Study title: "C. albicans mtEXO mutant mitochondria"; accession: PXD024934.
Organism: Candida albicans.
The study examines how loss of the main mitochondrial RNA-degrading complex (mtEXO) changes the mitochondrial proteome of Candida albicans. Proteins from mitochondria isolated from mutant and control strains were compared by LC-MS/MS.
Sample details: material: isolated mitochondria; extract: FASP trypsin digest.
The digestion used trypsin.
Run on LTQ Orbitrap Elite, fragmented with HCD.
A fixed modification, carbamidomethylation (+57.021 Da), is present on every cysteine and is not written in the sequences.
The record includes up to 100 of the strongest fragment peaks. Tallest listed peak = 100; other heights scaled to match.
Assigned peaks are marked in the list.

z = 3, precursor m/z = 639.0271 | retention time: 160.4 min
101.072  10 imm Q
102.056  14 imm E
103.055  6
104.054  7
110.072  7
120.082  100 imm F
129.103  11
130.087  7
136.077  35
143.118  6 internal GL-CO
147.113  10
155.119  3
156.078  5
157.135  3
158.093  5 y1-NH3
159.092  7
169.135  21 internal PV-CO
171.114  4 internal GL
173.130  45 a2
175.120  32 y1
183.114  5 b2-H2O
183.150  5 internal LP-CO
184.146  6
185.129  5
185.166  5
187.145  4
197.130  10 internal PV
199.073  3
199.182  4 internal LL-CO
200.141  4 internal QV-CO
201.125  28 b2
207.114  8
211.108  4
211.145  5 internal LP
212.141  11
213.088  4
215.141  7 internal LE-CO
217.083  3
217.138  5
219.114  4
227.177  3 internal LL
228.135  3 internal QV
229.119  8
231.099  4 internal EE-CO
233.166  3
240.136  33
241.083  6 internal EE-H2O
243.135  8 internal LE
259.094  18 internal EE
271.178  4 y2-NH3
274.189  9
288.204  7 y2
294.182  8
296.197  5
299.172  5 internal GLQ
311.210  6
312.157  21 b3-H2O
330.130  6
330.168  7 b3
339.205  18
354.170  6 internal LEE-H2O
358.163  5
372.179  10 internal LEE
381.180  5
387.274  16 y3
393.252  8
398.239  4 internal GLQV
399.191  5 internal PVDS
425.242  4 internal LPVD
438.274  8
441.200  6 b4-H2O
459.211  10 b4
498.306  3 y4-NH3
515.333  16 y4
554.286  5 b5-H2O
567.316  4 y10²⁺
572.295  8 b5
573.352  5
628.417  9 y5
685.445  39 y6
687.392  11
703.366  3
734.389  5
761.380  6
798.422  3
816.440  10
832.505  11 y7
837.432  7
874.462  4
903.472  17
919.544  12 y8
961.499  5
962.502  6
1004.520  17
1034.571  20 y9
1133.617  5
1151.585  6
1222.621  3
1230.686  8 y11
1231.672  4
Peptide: SLEELLPVDSFGLQVIR
Confidence in the match: confident, 99%
Backbone bonds with an ion: 15 of 16
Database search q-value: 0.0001
Protein: DNA-directed RNA polymerase (RPO41, A0A1D8PCA4)
Species: Candida albicans
Residues whose order the peaks leave open: S1-L2